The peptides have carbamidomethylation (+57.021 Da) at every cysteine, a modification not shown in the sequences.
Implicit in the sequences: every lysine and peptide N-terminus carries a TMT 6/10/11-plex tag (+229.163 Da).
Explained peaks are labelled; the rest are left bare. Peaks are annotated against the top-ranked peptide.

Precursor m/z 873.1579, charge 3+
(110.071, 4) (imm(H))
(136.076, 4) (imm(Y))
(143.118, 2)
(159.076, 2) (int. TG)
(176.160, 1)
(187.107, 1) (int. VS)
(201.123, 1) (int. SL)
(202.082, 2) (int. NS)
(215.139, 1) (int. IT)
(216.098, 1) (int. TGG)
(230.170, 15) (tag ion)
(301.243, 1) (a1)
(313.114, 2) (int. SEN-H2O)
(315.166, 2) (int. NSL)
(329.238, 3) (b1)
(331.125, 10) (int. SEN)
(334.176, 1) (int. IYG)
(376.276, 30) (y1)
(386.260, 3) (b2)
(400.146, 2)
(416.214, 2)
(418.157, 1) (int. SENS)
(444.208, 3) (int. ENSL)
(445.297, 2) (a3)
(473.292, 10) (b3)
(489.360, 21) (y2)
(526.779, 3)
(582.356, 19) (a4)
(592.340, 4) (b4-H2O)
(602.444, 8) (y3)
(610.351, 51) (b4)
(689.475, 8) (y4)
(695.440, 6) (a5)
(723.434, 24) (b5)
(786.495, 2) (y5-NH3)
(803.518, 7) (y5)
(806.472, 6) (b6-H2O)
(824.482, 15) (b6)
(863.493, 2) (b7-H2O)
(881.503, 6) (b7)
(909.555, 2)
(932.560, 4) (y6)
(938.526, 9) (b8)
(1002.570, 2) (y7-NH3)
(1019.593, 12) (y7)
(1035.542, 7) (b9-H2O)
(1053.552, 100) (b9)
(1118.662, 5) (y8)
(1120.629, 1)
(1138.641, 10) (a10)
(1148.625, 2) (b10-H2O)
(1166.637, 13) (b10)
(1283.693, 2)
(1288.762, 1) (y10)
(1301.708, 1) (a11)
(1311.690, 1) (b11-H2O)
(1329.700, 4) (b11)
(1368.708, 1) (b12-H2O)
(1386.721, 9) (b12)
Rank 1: VGSHITGGDIYGIVSENSLIK (very high, 99%)
Mods: only the fixed ones | Formula: C111[13C]8H195N27[15N]2O36 | Calculated mass: 2616.4529 Da | Mass error: -0.4 ppm | Share of listed intensity explained: 97% | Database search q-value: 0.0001 | Species: Homo sapiens | Order not fixed by the main ion series: none

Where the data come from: The sample was prepared from Homo sapiens. Sample details: material: secretome (cell culture supernatant). Digestion of the proteins employed trypsin. Measured on Q Exactive.